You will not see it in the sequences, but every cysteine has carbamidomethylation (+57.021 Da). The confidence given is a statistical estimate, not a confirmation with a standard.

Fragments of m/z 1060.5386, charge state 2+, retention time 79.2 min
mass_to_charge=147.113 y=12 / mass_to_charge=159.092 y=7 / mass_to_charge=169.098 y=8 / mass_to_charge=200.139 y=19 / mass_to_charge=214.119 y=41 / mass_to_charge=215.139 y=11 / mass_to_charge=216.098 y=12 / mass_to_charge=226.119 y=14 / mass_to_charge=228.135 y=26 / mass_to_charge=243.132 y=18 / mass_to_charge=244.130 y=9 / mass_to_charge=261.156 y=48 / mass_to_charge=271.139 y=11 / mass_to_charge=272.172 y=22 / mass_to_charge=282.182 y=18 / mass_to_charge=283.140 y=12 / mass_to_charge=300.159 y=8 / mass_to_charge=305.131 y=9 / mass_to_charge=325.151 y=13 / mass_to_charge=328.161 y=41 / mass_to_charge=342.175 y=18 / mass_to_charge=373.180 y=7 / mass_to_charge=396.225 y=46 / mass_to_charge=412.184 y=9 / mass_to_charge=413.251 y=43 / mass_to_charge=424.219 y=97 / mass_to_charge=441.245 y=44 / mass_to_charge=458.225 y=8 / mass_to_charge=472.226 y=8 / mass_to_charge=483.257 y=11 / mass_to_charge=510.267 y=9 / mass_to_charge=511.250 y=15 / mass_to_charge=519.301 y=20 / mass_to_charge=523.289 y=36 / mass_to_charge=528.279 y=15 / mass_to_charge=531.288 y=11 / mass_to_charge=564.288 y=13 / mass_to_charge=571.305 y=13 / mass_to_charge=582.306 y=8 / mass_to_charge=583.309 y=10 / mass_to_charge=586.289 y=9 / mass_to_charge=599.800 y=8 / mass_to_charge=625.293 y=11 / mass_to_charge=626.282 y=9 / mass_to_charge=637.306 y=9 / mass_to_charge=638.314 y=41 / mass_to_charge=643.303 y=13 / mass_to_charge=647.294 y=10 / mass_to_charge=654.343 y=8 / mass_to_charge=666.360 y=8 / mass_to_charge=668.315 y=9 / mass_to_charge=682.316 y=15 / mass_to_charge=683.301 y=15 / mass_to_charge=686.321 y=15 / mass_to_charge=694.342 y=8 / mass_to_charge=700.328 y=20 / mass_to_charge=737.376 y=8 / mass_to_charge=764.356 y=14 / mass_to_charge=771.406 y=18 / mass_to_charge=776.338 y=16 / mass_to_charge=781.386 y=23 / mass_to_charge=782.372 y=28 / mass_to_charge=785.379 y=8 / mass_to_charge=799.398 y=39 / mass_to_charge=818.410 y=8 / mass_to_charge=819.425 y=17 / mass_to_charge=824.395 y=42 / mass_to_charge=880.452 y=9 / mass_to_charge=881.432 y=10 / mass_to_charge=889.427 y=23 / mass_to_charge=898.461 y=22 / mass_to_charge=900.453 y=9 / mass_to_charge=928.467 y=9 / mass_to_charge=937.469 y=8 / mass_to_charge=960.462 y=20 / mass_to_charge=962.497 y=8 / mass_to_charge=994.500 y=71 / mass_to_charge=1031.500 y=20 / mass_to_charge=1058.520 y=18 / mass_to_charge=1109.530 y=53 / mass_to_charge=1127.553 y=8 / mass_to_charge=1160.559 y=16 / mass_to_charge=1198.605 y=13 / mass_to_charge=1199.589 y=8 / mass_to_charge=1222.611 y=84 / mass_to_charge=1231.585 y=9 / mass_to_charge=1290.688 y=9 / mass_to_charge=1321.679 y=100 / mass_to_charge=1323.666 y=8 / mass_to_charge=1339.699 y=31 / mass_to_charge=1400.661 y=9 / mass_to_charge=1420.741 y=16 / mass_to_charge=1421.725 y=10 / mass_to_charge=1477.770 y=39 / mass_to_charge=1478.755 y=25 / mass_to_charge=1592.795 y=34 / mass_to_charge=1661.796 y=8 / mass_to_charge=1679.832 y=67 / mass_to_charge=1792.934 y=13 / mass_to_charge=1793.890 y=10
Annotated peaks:
147.113	y1 +K
261.156	y2 +N
424.219	y3 +Y
523.289	y4 +V
638.314	y5 +D
824.395	y6 +W
937.469	y7 +L
994.500	y8 +G
1109.530	y9 +D
1222.611	y10 +L
1321.679	y11 +V
1420.741	y12 +V
1477.770	y13 +G
1592.795	y14 +D
1679.832	y15 +S
214.119	b3 +GGV
328.161	b4 +N
441.245	b5 +L
528.279	b6 +S
643.303	b7 +D
700.328	b8 +G
799.398	b9 +V
898.461	b10 +V
244.130	y2-NH3
510.267	b6-H2O
511.250	b6-NH3
625.293	b7-H2O
626.282	b7-NH3
682.316	b8-H2O
683.301	b8-NH3
781.386	b9-H2O
782.372	b9-NH3
880.452	b10-H2O
881.432	b10-NH3
413.251	a5
200.139	internal NL-CO
228.135	internal NL
271.139	internal GVN
159.092	immonium W
Leading candidate: GGVNLSDGVVLDGLWDVYNK
Confidence: firm, 99%
Mass error: +1.9 ppm
Explained intensity: 61%
Cleavages seen: 17 of 19
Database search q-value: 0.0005
Taxon: Psylliodes chrysocephalus

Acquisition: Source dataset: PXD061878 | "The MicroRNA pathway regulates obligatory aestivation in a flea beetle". Organism of origin: Psylliodes chrysocephalus. Experimental condition: material: whole body, adult females (pool of 4). The digest was prepared with trypsin. The instrument in this experiment was Q Exactive; ions were fragmented by HCD.